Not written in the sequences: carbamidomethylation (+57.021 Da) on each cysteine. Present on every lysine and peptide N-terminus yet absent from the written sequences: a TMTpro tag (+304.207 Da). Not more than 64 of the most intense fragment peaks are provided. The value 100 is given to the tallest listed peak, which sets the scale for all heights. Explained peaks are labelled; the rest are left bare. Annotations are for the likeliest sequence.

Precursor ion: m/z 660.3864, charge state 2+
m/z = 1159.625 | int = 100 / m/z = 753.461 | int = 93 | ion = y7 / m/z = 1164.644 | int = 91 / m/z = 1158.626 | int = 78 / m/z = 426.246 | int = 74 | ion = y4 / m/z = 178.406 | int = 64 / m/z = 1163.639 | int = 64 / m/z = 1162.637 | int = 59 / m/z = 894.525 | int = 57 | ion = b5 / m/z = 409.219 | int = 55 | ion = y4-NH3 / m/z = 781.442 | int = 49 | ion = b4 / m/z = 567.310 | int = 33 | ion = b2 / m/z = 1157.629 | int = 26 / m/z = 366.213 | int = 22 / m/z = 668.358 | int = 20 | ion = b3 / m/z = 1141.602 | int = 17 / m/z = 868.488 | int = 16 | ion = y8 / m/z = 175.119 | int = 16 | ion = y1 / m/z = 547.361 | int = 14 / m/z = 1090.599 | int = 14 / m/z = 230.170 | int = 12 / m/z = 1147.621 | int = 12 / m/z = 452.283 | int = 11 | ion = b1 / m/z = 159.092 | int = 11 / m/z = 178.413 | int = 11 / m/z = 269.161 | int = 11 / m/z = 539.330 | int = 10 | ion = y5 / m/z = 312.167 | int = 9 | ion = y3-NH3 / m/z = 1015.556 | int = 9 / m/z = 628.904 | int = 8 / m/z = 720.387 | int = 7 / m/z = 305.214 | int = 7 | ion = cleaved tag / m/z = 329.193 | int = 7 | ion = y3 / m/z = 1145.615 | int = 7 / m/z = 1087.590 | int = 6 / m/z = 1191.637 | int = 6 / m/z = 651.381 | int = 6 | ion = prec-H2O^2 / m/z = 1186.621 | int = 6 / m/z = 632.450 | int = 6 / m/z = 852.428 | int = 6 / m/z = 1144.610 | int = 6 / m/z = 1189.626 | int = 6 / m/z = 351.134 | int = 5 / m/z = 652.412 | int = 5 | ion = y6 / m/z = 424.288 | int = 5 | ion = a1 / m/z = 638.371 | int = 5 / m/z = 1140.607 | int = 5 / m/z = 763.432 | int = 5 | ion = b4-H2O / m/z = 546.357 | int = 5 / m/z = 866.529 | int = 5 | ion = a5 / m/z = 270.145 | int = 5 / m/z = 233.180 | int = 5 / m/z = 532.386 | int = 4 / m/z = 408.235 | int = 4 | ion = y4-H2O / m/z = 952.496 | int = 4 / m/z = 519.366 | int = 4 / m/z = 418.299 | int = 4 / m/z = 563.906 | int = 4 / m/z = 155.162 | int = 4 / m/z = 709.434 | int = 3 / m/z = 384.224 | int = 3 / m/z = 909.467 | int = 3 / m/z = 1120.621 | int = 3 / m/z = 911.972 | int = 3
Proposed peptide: FDTLLPPGR
ID confidence: confident
Could also be: n/a
Mods: only the fixed ones; Molecular formula: C55[13C]7H99N13[15N]2O16; Bond coverage: 7 of 8; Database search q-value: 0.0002; Protein: Rab9 effector protein with kelch motifs (RABEPK, Q7Z6M1); Protein positions: 285-293; Organism: Homo sapiens; Observed mass: 1318.758 Da

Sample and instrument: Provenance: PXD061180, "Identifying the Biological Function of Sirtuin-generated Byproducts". Sample species: Homo sapiens. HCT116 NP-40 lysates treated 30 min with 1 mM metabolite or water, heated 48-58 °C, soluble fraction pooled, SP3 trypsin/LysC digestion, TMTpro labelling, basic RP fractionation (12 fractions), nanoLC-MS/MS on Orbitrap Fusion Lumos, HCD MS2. Sample details: strain: HCT116; material: cell lysate; extract: soluble fraction after 48-58 °C heat gradient; multiplexed treatments: water control, O-acetyl-ADP-ribose, ADP-ribose, nicotinamide, NAD, AMP (1 mM each). The protease used was trypsin. The spectra come from Orbitrap Fusion Lumos, and fragmentation was by HCD.